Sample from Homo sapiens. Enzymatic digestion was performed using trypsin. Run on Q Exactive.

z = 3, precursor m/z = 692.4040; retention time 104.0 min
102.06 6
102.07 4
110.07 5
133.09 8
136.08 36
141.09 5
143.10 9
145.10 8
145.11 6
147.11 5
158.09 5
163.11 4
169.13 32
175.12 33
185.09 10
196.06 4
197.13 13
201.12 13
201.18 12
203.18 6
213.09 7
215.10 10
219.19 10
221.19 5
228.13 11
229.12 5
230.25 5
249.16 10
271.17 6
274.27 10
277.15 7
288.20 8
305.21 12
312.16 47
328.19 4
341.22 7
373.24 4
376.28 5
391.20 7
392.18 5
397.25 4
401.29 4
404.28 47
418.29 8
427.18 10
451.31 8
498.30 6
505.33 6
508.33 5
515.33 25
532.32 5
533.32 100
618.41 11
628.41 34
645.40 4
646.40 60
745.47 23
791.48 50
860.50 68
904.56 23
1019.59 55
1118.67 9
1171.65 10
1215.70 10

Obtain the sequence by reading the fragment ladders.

The precursor at m/z 692.4040 with charge 3+ has a neutral mass of 2074.190 Da.

Here is the y series, read from the C-terminus and starting from water plus a proton (19.018):
y1 175.12: +156.10 = R
y2 288.20: +113.08 = L/I
y3 401.29: +113.09 = L/I
y4 515.33: +114.04 = N
y5 628.41: +113.08 = L/I
y6 791.48: +163.07 = Y
y7 904.56: +113.08 = L/I
y8 1019.59: +115.03 = D
y9 1118.67: +99.08 = V
Remaining mass between the last y ion and MH+: 956.53 = residues not identified by this step

b series, read from the N-terminus, beginning at a proton (1.007):
b1 404.28: +403.27 = V with the terminal +304.21
b2 533.32: +129.04 = E
b3 646.40: +113.08 = L/I
b4 745.47: +99.07 = V
b5 860.50: +115.03 = D
b(n) 1171.65: +311.15 = residues not identified by this step

b 860.50 plus y 1118.67 differs from the neutral mass plus two protons by 97.03 = P

The spectrum is assigned to [iTRAQ8plex]-VEIVDPVDIYLNLLR, calculated mass 2074.198 Da. The masses do not tell L from I, so that choice is not read from the ladders.

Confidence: 99%
Peak assignments:
175.12: y1
288.20: y2
401.29: y3
515.33: y4
628.41: y5
791.48: y6
904.56: y7
1019.59: y8
1118.67: y9
1215.70: y10
404.28: b1
533.32: b2
646.40: b3
745.47: b4
860.50: b5
1171.65: b8
158.09: y1-NH3
271.17: y2-NH3
498.30: y4-NH3
376.28: a1
505.33: a2
618.41: a3
169.13: int PV-CO
185.09: int DP-CO
197.13: int PV
201.12: int DI-CO
213.09: int DP
215.10: int VD
228.13: int LN
229.12: int DI
249.16: int IY-CO
277.15: int IY
312.16: int VDP
328.19: int IVD
341.22: int LNL
391.20: int YLN
392.18: int DIY
427.18: int DPVD
102.06: E immonium
136.08: Y immonium